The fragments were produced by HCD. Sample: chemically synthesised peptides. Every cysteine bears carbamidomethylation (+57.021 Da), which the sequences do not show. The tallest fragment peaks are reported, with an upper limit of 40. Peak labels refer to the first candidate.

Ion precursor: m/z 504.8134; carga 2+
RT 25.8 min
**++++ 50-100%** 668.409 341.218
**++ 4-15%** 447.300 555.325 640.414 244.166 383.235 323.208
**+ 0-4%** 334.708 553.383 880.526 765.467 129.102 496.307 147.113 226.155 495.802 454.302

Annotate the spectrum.
y1 +K 147.113
y2 +P 244.166
y3 +P 341.218
y4 +I 454.302
y8²⁺ 447.300
b5 555.325
b6 +I 668.409
b6²⁺ 334.708
b7 +P 765.467
b7²⁺ 383.235
y1-H2O 129.102
y2-H2O 226.155
y3-H2O 323.208
a6 640.414

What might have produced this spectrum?
- DRAVLIPPK (prob. 99%)

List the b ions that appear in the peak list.
b5, b6 and b7.

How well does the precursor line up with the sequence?
The calculated m/z comes out at 504.8137, for an error of -0.5 ppm.